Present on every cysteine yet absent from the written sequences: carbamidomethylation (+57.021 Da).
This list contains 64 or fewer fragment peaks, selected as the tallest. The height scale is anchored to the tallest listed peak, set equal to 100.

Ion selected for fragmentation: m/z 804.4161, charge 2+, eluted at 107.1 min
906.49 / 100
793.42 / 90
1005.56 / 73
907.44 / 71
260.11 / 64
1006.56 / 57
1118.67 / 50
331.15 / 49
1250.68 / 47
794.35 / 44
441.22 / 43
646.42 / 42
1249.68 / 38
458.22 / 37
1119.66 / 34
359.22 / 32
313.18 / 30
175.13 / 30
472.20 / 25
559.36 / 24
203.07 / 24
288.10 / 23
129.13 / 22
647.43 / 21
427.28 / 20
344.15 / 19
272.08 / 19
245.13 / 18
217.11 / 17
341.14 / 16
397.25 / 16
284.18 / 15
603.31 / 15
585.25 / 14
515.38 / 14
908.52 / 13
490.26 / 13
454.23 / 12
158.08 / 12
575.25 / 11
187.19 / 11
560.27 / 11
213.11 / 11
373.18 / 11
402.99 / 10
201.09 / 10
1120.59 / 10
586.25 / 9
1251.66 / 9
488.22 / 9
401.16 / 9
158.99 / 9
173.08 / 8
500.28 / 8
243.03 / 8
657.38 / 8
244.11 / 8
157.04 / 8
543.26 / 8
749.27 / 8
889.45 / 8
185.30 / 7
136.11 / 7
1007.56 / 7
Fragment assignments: {"y7": 906.49, "y6": 793.42, "y8": 1005.56, "y7 M+1": 907.44, "b3": 260.11, "y8 M+1": 1006.56, "y9": 1118.67, "a4": 331.15, "y6 M+1": 794.35, "y3-NH3": 441.22, "y5": 646.42, "y10": 1249.68, "y3": 458.22, "y9 M+1": 1119.66, "b4": 359.22, "y1 or a2": 175.13, "b5-H2O": 472.20, "y4": 559.36, "b2": 203.07, "y5 M+1": 647.43, "y2-NH3": 344.15, "b4-H2O": 341.14, "b6": 603.31, "b6-H2O": 585.25, "b5": 490.26, "y7^2": 454.23, "y1-NH3": 158.08, "a6": 575.25, "y4 M+1": 560.27, "y1-H2O": 157.04, "y7-NH3": 889.45}
Shortlist:
1) SDGVMLVLFSTPWR, probability 99%
PTMs: none | Formula: C74H114N18O20S | Share of listed intensity explained: 71% | Species: Mycolicibacterium smegmatis

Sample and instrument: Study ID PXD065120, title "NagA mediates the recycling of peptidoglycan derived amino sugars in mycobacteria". Organism(s): Mycolicibacterium smegmatis. The sample: material: whole cells; medium: Middlebrook 7H9; time: mid-exponential phase (OD600 0.8); genotype: wild type. Proteins were cut into peptides with trypsin. Spectra were acquired on Orbitrap Fusion. Fragments were measured at unit resolution, so match them within 0.5 m/z.